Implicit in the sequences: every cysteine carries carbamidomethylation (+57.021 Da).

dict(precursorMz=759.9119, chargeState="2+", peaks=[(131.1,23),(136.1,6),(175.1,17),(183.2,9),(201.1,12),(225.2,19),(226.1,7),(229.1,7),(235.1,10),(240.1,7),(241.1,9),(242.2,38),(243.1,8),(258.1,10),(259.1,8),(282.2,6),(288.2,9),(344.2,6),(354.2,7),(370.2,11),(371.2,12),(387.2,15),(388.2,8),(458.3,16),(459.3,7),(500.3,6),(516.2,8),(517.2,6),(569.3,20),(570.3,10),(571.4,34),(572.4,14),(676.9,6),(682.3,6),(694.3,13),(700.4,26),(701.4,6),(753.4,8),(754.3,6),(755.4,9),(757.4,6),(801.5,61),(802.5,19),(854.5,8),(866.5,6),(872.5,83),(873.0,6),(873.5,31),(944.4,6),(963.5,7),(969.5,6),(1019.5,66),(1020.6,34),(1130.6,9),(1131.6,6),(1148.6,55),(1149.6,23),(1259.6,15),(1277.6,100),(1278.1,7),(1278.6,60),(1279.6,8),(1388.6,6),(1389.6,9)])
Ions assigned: y1 (175.1), y2 (288.2), y3 (387.2), y4 (458.3), y5 (571.4), y6 (700.4), y7 (801.5), y8 (872.5), y9 (1019.5), y10 (1148.6), y11 (1277.6), b2 (242.2), b3 (371.2), b4 (500.3), y3-NH3 (370.2), y6-H2O (682.3), y8-H2O (854.5), y10-H2O (1130.6), y11-H2O (1259.6), y12-NH3 (1388.6), y12-H2O++ (694.3), b2-NH3 (225.2), b3-NH3 (354.2), y5 M+1 (572.4), y7 M+1 (802.5), y9 M+1 (1020.6), y10 M+1 (1149.6)
Plausible peptides:
  LQEEFATELAVLR (confident, 99%)
Modifications: none
Chemical formula: C68H111N17O22
Calculated mass: 1517.8090 Da
Backbone bonds with an ion: 11 of 12
Neutral mass: 1517.809 Da

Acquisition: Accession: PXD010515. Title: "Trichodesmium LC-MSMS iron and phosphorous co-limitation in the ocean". The sample analysed here came from Trichodesmium erythraeum IMS101. Digestion protease: trypsin. Note that the instrument was Orbitrap Fusion. Fragments were measured at unit resolution, so match them within 0.5 m/z.